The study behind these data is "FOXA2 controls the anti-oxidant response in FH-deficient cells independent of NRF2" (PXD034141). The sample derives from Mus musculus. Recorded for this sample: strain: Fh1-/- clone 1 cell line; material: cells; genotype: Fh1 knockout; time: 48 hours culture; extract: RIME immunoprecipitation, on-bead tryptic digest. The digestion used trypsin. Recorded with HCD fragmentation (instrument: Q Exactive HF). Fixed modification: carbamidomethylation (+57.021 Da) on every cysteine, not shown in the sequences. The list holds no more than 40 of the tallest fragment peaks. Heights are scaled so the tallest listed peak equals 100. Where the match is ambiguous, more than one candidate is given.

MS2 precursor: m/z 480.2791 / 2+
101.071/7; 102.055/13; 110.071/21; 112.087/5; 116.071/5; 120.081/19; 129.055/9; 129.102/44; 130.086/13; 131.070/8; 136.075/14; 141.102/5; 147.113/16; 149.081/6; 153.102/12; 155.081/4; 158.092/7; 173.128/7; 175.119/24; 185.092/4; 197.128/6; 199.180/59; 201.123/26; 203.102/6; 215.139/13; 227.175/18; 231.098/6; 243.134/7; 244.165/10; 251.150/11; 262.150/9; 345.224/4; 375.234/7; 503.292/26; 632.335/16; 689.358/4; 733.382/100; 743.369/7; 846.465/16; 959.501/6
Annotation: imm(Q) = 101.071, imm(E) = 102.055, imm(R-NH3) = 112.087, y1-NH3 = 158.092, int. LS-CO = 173.128, y1 = 175.119, int. LT-H2O = 197.128, a2 = 199.180, int. LS = 201.123, int. TE-CO = 203.102, int. LT = 215.139, b2 = 227.175, int. TE = 231.098, y2 = 262.150, y3 = 375.234, y4 = 503.292, y5 = 632.335, y6 = 733.382, y7 = 846.465
Peptide call: LLTEQLSR (0.99)
Modified residues: none
Bonds covered: 7 of 7
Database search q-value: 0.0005
Protein match: Pericentrin (Pcnt, P48725)
Protein positions: 2407-2414
Precursor neutral mass: 958.544 Da
Order not shown by the fragments: none